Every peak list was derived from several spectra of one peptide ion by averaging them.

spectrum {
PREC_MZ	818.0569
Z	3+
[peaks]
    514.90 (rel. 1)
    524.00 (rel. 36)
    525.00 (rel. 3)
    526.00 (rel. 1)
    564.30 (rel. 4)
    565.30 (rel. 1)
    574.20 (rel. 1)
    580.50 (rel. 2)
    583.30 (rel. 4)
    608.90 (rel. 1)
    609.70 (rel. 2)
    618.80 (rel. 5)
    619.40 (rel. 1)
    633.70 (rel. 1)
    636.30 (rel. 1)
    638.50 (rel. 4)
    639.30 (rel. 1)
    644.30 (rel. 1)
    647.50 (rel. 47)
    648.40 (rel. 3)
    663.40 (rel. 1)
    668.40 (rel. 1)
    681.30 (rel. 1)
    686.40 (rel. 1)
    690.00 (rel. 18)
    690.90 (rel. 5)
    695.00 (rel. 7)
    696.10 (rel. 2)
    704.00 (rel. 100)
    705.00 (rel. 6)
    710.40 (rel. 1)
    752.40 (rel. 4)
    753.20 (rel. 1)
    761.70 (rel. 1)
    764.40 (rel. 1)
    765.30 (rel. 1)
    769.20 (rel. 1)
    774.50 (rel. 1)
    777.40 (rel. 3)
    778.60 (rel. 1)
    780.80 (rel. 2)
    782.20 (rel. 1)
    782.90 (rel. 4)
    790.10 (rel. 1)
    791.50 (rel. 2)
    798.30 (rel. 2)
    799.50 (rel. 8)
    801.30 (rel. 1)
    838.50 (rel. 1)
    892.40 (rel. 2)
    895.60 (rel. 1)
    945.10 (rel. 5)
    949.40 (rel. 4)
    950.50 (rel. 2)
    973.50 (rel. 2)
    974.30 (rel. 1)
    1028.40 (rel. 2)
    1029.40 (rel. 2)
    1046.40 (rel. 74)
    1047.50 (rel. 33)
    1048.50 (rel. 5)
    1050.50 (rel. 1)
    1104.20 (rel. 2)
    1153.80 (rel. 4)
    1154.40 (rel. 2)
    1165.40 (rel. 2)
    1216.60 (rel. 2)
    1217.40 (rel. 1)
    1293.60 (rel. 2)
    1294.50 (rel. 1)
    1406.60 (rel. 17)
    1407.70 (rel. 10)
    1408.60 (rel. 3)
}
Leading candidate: SVEMHHESLDAGLPGDNVGFNVK
How sure: 99%
Mods: none; Share of listed intensity explained: 75%; Order not fixed by the main ion series: S1-D10, N17-V18, G19-K23
Peak identities: 524.00: y10(2+); 564.30: y5; 565.30: y5 isotope; 580.50: y11(2+); 583.30: b10(2+); 618.80: b11(2+); 647.50: b12(2+); 704.00: b13(2+); 752.40: b14(2+); 777.40: y7; 778.60: y7 isotope; 780.80: b15(2+); 945.10: b18(2+); 949.40: y9; 950.50: y9 isotope; 1029.40: y10-NH3; 1046.40: y10; 1047.50: y10 isotope; 1216.60: y12; 1217.40: y12 isotope; 1406.60: b13; 1407.70: b13 isotope

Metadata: The sample was taken from Schizosaccharomyces pombe. Which fragmentation method? CID. Low-resolution MS/MS; allow 0.5 m/z on fragment masses.